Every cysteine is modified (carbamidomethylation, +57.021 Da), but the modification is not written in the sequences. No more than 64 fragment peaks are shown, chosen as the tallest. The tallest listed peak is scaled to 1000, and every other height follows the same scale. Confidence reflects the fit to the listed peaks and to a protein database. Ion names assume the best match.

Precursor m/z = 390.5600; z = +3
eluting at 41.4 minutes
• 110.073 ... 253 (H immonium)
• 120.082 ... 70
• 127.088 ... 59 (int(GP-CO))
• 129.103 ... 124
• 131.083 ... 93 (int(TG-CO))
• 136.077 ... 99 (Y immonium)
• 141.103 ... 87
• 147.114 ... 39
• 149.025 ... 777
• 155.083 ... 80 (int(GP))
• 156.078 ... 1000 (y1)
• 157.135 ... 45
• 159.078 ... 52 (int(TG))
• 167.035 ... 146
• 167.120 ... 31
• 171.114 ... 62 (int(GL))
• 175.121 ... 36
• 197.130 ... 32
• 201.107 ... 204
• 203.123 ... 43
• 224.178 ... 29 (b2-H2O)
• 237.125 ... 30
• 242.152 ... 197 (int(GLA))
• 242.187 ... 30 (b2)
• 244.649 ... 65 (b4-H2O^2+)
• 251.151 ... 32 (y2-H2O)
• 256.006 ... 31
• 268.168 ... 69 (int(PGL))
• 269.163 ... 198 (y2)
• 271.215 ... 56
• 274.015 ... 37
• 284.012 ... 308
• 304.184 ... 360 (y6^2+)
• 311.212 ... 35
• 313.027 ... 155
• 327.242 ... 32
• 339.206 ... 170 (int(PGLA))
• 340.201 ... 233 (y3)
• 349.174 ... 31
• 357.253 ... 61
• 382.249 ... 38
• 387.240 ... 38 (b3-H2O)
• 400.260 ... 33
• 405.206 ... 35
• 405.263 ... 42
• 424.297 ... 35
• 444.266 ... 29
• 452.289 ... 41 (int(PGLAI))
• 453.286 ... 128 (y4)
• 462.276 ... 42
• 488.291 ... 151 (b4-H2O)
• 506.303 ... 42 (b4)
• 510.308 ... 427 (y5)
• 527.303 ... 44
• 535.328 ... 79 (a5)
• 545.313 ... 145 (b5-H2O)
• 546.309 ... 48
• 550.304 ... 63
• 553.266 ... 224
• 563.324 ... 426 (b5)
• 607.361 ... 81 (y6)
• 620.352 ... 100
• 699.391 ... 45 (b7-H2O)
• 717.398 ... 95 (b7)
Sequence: KLYTGPGLAIH
Conf.: 0.90
PTMs: none
Molecular formula: C55H88N14O14
Precursor mass error: -1.9 ppm
Share of listed intensity explained: 60%
Precursor neutral mass: 1168.658 Da
Order not shown by the fragments: K1-L2, Y3-T4

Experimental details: Material from Homo sapiens was analysed. For these spectra the fragmentation method was HCD.